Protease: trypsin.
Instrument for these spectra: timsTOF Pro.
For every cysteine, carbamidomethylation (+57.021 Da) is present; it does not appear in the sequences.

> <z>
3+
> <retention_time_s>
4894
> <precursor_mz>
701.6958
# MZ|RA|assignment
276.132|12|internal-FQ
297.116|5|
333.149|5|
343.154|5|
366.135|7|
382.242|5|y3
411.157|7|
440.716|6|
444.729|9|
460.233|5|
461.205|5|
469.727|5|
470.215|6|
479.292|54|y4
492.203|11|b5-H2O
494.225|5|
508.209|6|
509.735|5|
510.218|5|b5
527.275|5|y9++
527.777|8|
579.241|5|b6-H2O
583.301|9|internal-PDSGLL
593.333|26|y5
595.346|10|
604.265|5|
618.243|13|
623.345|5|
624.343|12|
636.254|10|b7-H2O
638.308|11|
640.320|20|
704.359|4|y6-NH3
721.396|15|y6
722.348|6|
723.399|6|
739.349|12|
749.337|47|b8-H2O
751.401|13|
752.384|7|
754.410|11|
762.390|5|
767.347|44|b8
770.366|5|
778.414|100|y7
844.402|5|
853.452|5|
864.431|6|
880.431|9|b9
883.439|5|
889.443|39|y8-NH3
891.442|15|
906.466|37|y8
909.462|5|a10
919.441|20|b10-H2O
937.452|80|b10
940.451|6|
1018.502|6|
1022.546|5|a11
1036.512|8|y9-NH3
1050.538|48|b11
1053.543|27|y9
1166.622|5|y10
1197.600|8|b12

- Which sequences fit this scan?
  EPAPDSGLLGLFQGQNPLLH
Posterior probability: 0.99
Other possibilities: -

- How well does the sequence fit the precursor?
  The calculated m/z comes out at 701.7005, for an error of -6.7 ppm.

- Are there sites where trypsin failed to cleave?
  Zero missed sites.

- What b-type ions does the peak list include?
  b5, b8, b9, b10, b11 and b12.